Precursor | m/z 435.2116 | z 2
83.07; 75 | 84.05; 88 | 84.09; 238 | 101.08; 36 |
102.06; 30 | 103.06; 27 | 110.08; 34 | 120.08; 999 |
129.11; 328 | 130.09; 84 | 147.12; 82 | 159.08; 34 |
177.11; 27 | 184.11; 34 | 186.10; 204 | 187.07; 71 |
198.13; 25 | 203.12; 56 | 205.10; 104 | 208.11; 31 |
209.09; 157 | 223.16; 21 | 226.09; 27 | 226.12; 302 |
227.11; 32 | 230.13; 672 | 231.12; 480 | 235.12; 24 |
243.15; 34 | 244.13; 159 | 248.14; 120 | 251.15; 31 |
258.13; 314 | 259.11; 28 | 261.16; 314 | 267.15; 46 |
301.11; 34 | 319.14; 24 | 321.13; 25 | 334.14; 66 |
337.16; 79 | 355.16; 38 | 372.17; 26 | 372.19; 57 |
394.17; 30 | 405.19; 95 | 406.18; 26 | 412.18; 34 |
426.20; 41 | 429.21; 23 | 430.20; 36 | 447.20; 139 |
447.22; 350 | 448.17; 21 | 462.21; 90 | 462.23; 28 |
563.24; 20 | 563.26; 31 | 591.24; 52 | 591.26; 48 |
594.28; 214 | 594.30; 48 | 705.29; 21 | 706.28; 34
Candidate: QFFGENK [98%]
Modifications: none
Monoisotopic mass: 868.4079 Da
Mass error: +0.8 ppm
Bonds covered: 3 of 6
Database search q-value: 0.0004
Observed mass: 868.409 Da
Fragment ions: 261.16: y2, 447.22: y4, 594.28: y5, 244.13: y2-NH3, 372.19: y3-H2O, 429.21: y4-H2O, 430.20: y4-NH3, 258.13: b2-H2O, 259.11: b2-NH3, 405.19: b3-H2O, 406.18: b3-NH3, 462.21: b4-H2O, 591.26: b5-H2O, 705.29: b6-H2O, 706.28: b6-NH3, 248.14: a2, 426.20: precursor-H2O^2+, 301.11: GEN internal, 334.14: FGE internal

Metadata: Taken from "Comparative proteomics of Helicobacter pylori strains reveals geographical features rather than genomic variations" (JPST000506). Experimental condition: organism: Helicobacter pylori. Proteolytic enzyme: trypsin.